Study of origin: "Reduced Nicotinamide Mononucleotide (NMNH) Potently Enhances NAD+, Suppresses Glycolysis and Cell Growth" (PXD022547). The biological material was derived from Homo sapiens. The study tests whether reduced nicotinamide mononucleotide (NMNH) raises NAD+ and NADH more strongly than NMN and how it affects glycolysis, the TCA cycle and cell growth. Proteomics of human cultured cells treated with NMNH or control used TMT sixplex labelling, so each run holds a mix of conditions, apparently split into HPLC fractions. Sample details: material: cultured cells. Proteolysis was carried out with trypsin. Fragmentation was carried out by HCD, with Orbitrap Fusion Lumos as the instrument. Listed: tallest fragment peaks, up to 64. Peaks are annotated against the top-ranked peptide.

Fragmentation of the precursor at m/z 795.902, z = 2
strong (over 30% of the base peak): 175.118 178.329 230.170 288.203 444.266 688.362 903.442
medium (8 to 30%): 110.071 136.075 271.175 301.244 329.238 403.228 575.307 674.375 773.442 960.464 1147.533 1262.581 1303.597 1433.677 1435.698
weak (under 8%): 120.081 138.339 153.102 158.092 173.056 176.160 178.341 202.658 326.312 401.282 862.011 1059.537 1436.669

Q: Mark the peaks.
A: y1-NH3 = 158.092; internal DG = 173.056; y1 = 175.118; cleaved tag = 230.170; y2-NH3 = 271.175; y2 = 288.203; a1 = 301.244; b1 = 329.238; y3 = 403.228; b2 = 444.266; b3 = 575.307; b4 = 674.375; y6 = 688.362; b6 = 903.442; b7 = 960.464; b8 = 1059.537; y10 = 1147.533; y11 = 1262.581; b10 = 1303.597

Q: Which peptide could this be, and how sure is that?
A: (+229.16)-VDMVNDGVEDLR - almost certain

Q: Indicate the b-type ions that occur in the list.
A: b1, b2, b3, b4, b6, b7, b8 and b10.

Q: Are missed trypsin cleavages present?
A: Missed cleavages: none.

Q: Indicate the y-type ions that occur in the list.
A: y1, y2, y3, y6, y10 and y11.

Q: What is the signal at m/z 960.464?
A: The annotation at m/z 960.464 is b7, which stands for the first 7 residues (VDMVNDG), charge 1+.